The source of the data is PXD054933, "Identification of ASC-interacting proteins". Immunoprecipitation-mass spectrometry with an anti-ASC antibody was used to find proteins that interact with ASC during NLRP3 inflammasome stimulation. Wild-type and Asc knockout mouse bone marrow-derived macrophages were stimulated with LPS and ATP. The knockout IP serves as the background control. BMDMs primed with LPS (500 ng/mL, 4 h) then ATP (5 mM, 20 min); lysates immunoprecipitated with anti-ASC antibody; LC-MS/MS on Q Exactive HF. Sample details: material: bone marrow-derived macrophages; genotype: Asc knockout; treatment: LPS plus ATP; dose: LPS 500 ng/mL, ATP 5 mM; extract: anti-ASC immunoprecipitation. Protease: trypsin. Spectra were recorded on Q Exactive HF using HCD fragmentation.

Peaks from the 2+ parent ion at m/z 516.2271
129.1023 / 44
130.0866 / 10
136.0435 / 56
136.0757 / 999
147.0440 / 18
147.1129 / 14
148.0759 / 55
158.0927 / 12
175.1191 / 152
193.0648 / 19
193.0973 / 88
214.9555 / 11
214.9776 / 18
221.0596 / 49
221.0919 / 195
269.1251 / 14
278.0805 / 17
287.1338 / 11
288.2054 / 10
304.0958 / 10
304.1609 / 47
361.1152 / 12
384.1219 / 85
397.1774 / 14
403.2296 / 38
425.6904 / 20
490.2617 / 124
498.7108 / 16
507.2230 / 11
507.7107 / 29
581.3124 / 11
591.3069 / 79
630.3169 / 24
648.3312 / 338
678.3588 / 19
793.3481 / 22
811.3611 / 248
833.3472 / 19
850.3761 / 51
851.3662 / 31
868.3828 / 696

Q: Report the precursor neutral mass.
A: It comes to 1030.440 Da, via (m/z − 1.00728) × 2.

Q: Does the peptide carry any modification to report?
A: Yes. What should be reported: dioxidation on M3.

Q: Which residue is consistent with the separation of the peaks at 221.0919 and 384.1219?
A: The distance between the peaks is 163.0300, which fits the residue mass of methionine (M) with dioxidation, 163.0303.

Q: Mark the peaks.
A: 175.1191 y1; 304.1609 y2; 403.2296 y3; 490.2617 y4; 591.3069 y5; 648.3312 y6; 811.3611 y7; 868.3828 y8; 221.0919 b2; 384.1219 b3; 158.0927 y1-NH3; 287.1338 y2-NH3; 630.3169 y6-H2O; 793.3481 y7-H2O; 397.1774 y7-H2O²⁺; 850.3761 y8-H2O; 425.6904 y8-H2O²⁺; 193.0973 a2; 507.2230 precursor-H2O²⁺; 507.7107 precursor-NH3²⁺; 193.0648 GM(diox)-CO internal; 221.0596 GM(diox) internal; 278.0805 GM(diox)G internal; 136.0757 imm Y

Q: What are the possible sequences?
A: YGM(diox)GTSVER (confidence 0.90)

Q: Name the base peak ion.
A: m/z 136.0757 corresponds to imm Y, i.e. the immonium ion of tyrosine.

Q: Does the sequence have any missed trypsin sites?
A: No, none.